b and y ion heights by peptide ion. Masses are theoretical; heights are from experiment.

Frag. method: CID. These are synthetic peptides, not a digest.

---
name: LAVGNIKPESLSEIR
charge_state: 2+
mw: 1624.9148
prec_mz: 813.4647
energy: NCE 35
m_z: [284.197, 288.203, 341.218, 397.250, 417.222, 417.246, 455.261, 465.748, 504.278, 505.287, 568.345, 586.338, 605.346, 617.362, 643.359, 669.867, 671.870, 696.440, 704.394, 721.404, 726.409, 756.923, 793.493, 833.436, 922.536, 930.489, 1009.568, 1058.584, 1122.652, 1171.668, 1209.684, 1285.711, 1338.726, 1342.733, 1441.801, 1451.810, 1512.838]
rel: [1, 6, 2, 1, 1, 1, 6, 1, 4, 1, 10, 2, 1, 2, 2, 1, 13, 4, 8, 22, 1, 4, 1, 2, 2, 100, 1, 41, 2, 9, 1, 2, 6, 4, 1, 2, 1]
label: ["b3", "y2", "b4", "b8^2", "y7^2", "y3", "b5", "y8^2", "y4", "b10^2", "b6", "y10^2", "b12^2", "y5", "y11^2", "b13^2", "y12^2", "b7", "y6", "y13^2", "b14^2", "y14^2", "b8", "y7", "b9", "y8", "b10", "y9", "b11", "y10", "b12", "y11", "b13", "y12", "y13", "b14", "y14"]

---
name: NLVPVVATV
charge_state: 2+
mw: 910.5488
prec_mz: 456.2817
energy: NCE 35
m_z: [219.134, 228.134, 290.171, 327.203, 389.239, 424.255, 488.308, 523.324, 585.361, 622.392, 684.429, 693.429, 794.477]
rel: [22, 25, 48, 48, 27, 5, 1, 35, 76, 100, 17, 41, 39]
label: ["y2", "b2", "y3", "b3", "y4", "b4", "y5", "b5", "y6", "b6", "y7", "b7", "b8"]

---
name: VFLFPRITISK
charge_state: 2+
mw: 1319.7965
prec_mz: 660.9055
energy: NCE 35
m_z: [234.145, 247.144, 281.184, 347.229, 359.235, 360.228, 407.761, 437.271, 448.277, 481.295, 487.795, 507.297, 537.837, 544.337, 561.361, 604.349, 611.371, 717.462, 760.450, 814.515, 873.535, 961.583, 974.582, 1074.667, 1087.666, 1174.698, 1221.735]
rel: [10, 34, 1, 5, 1, 25, 8, 1, 4, 25, 1, 3, 56, 1, 3, 2, 46, 3, 3, 100, 5, 51, 10, 47, 37, 21, 2]
label: ["y2", "b2", "y5^2", "y3", "y6^2", "b3", "y7^2", "b7^2", "y4", "y8^2", "b8^2", "b4", "y9^2", "b9^2", "y5", "b5", "y10^2", "y6", "b6", "y7", "b7", "y8", "b8", "y9", "b9", "b10", "y10"]

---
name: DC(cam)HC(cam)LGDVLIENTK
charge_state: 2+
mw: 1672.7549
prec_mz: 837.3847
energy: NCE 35
m_z: [248.160, 276.065, 362.203, 413.124, 466.258, 479.181, 491.246, 551.311, 573.154, 592.265, 604.330, 631.326, 656.787, 686.238, 699.856, 713.808, 717.414, 743.260, 764.332, 779.871, 816.483, 858.287, 931.509, 957.355, 988.531, 1070.439, 1101.615, 1183.523, 1261.646, 1312.566, 1398.705, 1426.609, 1527.657]
rel: [2, 1, 8, 8, 1, 1, 22, 1, 15, 1, 19, 2, 1, 23, 100, 1, 20, 10, 8, 94, 26, 20, 9, 21, 55, 24, 35, 28, 33, 11, 5, 5, 3]
label: ["y2", "b2", "y3", "b3", "y8^2", "b8^2", "y4", "y10^2", "b4", "b10^2", "y5", "y11^2", "b11^2", "b5", "y12^2", "b12^2", "y6", "b6", "b13^2", "y13^2", "y7", "b7", "y8", "b8", "y9", "b9", "y10", "b10", "y11", "b11", "y12", "b12", "b13"]